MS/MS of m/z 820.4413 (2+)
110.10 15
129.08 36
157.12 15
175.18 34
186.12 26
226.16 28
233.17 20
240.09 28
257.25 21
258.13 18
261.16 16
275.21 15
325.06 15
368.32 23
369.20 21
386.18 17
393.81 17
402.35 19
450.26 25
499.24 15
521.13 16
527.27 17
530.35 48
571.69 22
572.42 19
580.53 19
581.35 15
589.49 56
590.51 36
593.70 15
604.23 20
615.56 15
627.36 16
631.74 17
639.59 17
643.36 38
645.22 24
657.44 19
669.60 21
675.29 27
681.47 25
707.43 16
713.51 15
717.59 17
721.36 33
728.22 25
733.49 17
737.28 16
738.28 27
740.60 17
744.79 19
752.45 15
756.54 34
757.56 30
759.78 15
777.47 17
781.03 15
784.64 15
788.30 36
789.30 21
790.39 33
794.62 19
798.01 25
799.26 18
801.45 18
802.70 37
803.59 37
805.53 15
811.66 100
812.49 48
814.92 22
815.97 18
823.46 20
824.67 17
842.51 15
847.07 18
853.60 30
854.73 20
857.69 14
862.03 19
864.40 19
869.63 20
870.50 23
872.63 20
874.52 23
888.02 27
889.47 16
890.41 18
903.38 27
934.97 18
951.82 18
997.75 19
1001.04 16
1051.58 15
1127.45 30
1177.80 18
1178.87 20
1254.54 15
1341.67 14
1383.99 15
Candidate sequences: {"QQEQEQLLLQQVR": "confident"}
PTMs: none
Molecular formula: C69H118N22O24
Calculated monoisotopic mass: 1638.8689 Da
Precursor error: -0.5 ppm
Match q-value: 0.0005
Organism: Toxoplasma gondii
Order taken from the database: Q1-E3, Q4-E5, Q11-V12
Identified fragments: y1 at 175.18, y3 at 402.35, y4 at 530.35, y6 at 756.54, y7 at 869.63, y8 at 997.75, b3 at 386.18, y1-H2O at 157.12, b2-NH3 at 240.09, b2 or y2-NH3 at 257.25, b5 or y5 at 643.36, precursor-H2O++ at 811.66

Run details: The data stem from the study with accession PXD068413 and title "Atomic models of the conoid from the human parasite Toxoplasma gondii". The sample was prepared from Toxoplasma gondii. The sample was digested using trypsin. Instrument = Orbitrap Eclipse. Expect fragment mass errors of up to 0.5 m/z.